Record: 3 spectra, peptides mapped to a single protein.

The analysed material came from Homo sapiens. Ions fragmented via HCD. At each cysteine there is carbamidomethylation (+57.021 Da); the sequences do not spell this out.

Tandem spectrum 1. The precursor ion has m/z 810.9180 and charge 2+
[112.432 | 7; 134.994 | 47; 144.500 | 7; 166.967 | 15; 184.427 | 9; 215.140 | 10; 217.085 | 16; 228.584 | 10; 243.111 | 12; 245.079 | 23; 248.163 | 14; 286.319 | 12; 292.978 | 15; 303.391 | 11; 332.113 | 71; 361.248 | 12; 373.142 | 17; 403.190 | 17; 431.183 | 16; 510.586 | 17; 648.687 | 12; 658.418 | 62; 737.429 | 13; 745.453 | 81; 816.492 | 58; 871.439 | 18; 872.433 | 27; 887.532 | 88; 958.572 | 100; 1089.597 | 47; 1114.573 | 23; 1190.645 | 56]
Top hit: SEDVTMAAASPVTLTK [99%]
Annotated peaks: 248.163 -> y2 | 361.248 -> y3 | 658.418 -> y6 | 745.453 -> y7 | 816.492 -> y8 | 887.532 -> y9 | 958.572 -> y10 | 1089.597 -> y11 | 1190.645 -> y12 | 217.085 -> b2 | 332.113 -> b3 | 431.183 -> b4 | 215.140 -> internal TL | 245.079 -> internal ED

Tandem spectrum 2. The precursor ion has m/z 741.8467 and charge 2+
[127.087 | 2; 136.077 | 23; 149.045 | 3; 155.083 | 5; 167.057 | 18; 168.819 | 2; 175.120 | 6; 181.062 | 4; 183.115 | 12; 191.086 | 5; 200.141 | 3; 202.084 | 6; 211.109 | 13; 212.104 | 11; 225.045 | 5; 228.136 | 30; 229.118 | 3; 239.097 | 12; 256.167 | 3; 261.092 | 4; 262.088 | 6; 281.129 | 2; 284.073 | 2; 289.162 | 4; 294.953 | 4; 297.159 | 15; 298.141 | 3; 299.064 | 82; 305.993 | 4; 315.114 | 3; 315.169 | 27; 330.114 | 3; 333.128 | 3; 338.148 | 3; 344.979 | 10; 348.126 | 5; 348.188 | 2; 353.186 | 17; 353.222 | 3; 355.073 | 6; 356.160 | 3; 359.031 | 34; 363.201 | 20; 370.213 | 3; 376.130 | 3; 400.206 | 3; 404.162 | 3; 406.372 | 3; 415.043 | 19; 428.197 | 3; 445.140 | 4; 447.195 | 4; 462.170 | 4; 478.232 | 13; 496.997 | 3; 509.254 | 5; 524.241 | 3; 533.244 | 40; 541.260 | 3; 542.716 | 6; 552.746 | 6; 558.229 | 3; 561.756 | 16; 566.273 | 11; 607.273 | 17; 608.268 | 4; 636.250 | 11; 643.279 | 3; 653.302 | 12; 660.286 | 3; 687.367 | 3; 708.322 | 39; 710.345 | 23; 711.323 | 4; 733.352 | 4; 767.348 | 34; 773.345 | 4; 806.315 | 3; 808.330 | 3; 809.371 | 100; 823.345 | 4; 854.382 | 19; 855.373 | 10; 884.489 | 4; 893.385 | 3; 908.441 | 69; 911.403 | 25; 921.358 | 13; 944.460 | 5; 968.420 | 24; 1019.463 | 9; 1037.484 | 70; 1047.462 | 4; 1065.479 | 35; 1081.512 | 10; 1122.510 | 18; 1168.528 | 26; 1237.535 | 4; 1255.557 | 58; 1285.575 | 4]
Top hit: LNSMEVTTEDTSR [99%]
Annotated peaks: 175.120 -> y1 | 363.201 -> y3 | 478.232 -> y4 | 607.273 -> y5 | 708.322 -> y6 | 809.371 -> y7 | 908.441 -> y8 | 1037.484 -> y9 | 1168.528 -> y10 | 1255.557 -> y11 | 228.136 -> b2 | 315.169 -> b3 | 1019.463 -> y9-H2O | 211.109 -> b2-NH3 | 297.159 -> b3-H2O | 298.141 -> b3-NH3 | 428.197 -> b4-H2O | 558.229 -> b5-NH3 | 200.141 -> a2 | 202.084 -> internal NS | 229.118 -> internal EV | 261.092 -> internal ME | 315.114 -> internal NSM-H2O | 330.114 -> internal SME-H2O | 333.128 -> internal NSM | 348.126 -> internal SME | 447.195 -> internal SMEV | 462.170 -> internal NSME

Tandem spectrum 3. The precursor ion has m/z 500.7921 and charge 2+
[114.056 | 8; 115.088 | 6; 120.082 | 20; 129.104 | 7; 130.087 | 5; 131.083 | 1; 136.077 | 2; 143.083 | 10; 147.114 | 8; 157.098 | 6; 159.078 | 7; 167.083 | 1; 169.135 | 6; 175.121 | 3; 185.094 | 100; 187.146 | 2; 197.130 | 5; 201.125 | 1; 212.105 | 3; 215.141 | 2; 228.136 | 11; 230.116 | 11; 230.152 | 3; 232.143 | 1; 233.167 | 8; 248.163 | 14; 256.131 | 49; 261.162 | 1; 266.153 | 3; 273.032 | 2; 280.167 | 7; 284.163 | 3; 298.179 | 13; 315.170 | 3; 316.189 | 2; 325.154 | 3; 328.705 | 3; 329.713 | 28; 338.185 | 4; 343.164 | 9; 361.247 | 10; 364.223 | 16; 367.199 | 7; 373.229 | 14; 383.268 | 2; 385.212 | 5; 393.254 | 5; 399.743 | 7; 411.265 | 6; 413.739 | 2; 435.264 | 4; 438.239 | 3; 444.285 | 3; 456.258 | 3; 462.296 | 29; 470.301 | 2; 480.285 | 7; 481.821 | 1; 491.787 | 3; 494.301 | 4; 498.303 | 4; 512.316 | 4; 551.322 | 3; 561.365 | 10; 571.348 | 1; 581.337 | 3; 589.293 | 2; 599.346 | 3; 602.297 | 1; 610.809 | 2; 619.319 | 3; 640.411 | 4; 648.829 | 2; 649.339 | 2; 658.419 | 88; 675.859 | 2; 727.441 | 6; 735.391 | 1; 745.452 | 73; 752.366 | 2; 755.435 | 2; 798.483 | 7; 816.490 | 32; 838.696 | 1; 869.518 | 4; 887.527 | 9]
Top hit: [Acetyl]-AAASPVTLTK [99%]
Annotated peaks: 147.114 -> y1 | 248.163 -> y2 | 361.247 -> y3 | 462.296 -> y4 | 561.365 -> y5 | 658.419 -> y6 | 329.713 -> y6(2+) | 745.452 -> y7 | 373.229 -> y7(2+) | 816.490 -> y8 | 887.527 -> y9 | 114.056 -> b1 | 185.094 -> b2 | 256.131 -> b3 | 343.164 -> b4 | 129.104 -> y1-H2O | 130.087 -> y1-NH3 | 230.152 -> y2-H2O | 444.285 -> y4-H2O | 640.411 -> y6-H2O | 727.441 -> y7-H2O | 364.223 -> y7-H2O(2+) | 798.483 -> y8-H2O | 399.743 -> y8-H2O(2+) | 869.518 -> y9-H2O | 435.264 -> y9-H2O(2+) | 167.083 -> b2-H2O | 325.154 -> b4-H2O | 157.098 -> a2 | 228.136 -> a3 | 315.170 -> a4 | 491.787 -> prec-H2O(2+) | 115.088 -> internal AA-CO | 131.083 -> internal AS-CO | 143.083 -> internal AA | 159.078 -> internal AS | 169.135 -> internal PV-CO | 187.146 -> internal TL-CO | 197.130 -> internal PV | 201.125 -> internal VT | 212.105 -> internal AAS-H2O | 215.141 -> internal TL | 230.116 -> internal AAS | 266.153 -> internal SPV-H2O | 280.167 -> internal PVT-H2O | 284.163 -> internal SPV | 298.179 -> internal PVT | 316.189 -> internal TLT | 385.212 -> internal SPVT | 411.265 -> internal PVTL | 512.316 -> internal PVTLT

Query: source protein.
Uncharacterized protein C11orf24 (C11orf24, Q96F05).

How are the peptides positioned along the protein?
SEDVTMAAASPVTLTK (52-67), AAASPVTLTK (58-67), LNSMEVTTEDTSR (74-86).

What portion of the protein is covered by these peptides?
29 of its 449 residues (6%).